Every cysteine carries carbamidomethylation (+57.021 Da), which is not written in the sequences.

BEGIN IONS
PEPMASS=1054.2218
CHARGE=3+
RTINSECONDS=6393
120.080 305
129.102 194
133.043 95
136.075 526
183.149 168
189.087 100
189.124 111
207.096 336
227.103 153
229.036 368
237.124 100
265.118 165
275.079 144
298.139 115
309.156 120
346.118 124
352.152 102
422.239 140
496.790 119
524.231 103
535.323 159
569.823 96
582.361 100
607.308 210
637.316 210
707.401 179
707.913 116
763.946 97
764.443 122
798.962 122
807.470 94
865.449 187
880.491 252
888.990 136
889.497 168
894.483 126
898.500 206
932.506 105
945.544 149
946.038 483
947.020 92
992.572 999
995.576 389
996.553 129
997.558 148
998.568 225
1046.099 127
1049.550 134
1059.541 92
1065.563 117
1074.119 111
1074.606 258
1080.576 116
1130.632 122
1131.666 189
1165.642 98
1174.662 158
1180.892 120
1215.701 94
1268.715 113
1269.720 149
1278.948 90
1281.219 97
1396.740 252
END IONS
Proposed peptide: KKVPEPEAIPPNILSYLVTGISVNCAYTS
Confidence: highly likely
Molecular formula: C143H230N34O44S | Intensity explained: 46% | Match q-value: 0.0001 | Protein: Plasma membrane calcium-transporting ATPase 1 (ATP2B1, P20020) | Location: 498-526 | Residues the ladder does not order: V3-E5, P6-I9, P10-I13, V18-G20, S22-Y27, T28-S29
Identified fragments: 129.10 = b2++, 133.04 = immonium C(cam), 136.08 = immonium Y, 189.09 = y2-H2O+, 207.10 = y2+, 298.14 = internal PEA, 309.16 = internal PPN, 346.12 = internal NCA, 352.15 = y3-H2O+, 422.24 = internal IPPN, 496.79 = b9++, 524.23 = internal PEPEA, 535.32 = internal PPNIL, 582.36 = b5+, 637.32 = internal PEPEAI, 707.40 = b13++, 763.95 = b14++, 764.44 = b14++ isotope, 798.96 = b15-NH3++, 807.47 = b15++, 880.49 = b16-NH3++, 888.99 = b16++, 889.50 = b16++ isotope, 945.54 = b17++, 992.57 = b9+, 1074.12 = b20++, 1130.63 = b21++, 1165.64 = b22-NH3++

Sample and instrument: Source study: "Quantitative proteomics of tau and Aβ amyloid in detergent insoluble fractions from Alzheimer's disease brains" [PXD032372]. The biological source of the sample is Homo sapiens. Conditions of this sample: material: frontal cortex; clinical group: Alzheimer's disease. Proteins were subjected to digestion with Lys-N. Fragmentation was carried out by HCD, with Orbitrap Eclipse as the instrument.